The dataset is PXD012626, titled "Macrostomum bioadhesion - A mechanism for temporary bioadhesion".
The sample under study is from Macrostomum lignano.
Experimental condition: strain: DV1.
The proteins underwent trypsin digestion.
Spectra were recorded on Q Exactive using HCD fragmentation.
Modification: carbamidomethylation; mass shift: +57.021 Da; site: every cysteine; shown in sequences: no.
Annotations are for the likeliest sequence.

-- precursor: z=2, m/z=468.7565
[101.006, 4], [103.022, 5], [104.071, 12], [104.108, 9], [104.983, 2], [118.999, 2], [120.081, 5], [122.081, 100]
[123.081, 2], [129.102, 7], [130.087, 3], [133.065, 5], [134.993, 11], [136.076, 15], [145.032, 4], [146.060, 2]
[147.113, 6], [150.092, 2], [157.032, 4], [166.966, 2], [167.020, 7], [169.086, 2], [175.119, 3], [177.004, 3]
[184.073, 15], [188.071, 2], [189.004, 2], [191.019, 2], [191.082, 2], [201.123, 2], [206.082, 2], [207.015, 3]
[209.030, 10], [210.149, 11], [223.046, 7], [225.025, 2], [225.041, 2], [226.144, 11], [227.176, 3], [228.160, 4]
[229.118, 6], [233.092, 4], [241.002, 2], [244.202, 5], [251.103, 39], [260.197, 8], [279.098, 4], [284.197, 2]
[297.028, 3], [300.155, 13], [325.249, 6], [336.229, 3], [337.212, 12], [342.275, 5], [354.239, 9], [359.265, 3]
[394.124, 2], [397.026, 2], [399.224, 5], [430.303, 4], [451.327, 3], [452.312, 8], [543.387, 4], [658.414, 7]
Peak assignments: 147.113 y(1) +K | 260.197 y(2) +L | 359.265 y(3) +V | 430.303 y(4) +A | 543.387 y(5) +L | 658.414 y(6) +D | 279.098 b(2) +DY | 394.124 b(3) +D | 129.102 y(1)-H2O | 130.087 y(1)-NH3 | 251.103 a(2) | 284.197 internal LAV | 300.155 internal DLA | 399.224 internal DLAV | 136.076 imm(Y)
Proposed sequence: DYDLAVLK
Chance of being right: 0.99
Monoisotopic mass: 935.4964 Da
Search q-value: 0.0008
Residues whose order the peaks leave open: D1-Y2